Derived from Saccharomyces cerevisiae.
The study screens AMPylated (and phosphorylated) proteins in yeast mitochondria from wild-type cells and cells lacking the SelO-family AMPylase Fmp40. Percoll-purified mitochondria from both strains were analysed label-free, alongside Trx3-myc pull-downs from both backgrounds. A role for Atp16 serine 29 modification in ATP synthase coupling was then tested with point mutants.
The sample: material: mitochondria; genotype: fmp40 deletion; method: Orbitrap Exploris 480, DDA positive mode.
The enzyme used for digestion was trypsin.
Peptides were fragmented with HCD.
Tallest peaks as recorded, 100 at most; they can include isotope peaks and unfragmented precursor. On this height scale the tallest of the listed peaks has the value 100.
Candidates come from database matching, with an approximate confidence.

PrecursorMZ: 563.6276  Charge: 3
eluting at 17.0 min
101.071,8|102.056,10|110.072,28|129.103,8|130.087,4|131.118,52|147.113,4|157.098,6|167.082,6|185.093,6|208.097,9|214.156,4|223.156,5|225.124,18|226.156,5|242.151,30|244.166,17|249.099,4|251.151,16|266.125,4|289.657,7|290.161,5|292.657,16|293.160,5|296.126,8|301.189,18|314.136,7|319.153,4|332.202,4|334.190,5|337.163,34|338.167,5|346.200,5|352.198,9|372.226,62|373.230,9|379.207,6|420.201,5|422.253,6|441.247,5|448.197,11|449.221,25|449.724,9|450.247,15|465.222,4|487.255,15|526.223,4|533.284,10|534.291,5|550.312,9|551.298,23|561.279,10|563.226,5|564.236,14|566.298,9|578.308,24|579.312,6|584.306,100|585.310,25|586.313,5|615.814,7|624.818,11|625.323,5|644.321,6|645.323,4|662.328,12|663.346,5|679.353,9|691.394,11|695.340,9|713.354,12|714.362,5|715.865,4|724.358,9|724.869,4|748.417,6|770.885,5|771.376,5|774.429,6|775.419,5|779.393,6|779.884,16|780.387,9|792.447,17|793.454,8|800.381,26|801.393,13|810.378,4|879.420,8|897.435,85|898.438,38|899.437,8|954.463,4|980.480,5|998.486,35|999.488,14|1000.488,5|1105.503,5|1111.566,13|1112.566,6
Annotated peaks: immonium E 102.056; immonium H 110.072; y1-H2O 129.103; y1-NH3 130.087; y1 147.113; b5 578.308; b5 M+1 579.312; b6 691.394; b7 748.417; y8 998.486; y8 M+1 999.488; y8 M+2 1000.488; y9 1111.566; y9 M+1 1112.566
ID: TLTYVIGENHDLWK [likely]
Precursor neutral mass: 1687.861 Da